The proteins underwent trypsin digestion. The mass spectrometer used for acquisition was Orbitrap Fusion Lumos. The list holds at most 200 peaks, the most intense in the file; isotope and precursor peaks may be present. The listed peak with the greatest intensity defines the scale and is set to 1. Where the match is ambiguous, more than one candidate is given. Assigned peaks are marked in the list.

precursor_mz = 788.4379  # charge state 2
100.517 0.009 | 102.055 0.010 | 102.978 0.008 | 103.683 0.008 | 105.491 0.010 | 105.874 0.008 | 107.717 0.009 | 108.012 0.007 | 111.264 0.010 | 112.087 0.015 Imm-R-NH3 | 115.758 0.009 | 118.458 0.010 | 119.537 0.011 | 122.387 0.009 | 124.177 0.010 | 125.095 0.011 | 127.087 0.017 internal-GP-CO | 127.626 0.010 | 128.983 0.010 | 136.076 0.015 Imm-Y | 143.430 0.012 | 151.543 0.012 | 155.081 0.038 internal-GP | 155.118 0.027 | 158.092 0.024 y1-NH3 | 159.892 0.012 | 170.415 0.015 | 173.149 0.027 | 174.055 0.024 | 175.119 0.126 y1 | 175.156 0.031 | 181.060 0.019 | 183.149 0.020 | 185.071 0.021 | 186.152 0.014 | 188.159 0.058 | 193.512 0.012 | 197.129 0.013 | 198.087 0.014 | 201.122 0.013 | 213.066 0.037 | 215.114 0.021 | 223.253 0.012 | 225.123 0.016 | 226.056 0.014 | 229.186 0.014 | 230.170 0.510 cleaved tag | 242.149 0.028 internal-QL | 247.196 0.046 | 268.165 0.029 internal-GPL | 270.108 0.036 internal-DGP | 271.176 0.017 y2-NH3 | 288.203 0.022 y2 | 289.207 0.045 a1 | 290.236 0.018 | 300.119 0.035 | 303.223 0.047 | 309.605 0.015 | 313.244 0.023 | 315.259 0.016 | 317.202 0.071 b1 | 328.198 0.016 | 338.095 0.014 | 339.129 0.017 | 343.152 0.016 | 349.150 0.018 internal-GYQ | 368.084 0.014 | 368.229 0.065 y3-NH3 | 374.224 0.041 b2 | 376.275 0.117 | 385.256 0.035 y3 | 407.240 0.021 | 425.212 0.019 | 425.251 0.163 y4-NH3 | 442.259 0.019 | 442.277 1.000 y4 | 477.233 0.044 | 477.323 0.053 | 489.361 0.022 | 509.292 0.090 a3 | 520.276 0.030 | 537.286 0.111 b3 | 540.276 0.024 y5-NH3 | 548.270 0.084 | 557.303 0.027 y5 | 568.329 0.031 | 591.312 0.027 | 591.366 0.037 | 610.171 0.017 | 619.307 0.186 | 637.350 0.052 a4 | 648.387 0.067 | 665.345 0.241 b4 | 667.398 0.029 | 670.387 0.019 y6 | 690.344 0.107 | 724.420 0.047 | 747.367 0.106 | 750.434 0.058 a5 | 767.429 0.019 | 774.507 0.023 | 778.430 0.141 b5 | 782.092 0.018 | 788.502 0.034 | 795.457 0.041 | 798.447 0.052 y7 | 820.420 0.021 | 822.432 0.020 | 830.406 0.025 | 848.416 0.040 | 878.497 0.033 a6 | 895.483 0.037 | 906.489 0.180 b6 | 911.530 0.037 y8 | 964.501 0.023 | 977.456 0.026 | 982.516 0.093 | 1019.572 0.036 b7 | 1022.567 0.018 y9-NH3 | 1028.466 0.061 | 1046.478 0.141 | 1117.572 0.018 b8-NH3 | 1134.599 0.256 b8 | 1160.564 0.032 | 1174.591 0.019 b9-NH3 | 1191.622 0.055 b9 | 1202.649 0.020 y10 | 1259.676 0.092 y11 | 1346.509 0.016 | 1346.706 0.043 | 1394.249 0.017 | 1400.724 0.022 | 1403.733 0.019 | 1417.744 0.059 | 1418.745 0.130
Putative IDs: {"(+229.16)-SGYQLQLDGPLR": "secure, 99%"}
Calculated monoisotopic mass: 1574.8619 Da | Error: -0.4 ppm | Intensity explained: 57% | Backbone bonds with an ion: 11 of 11 | Order not fixed by the main ion series: none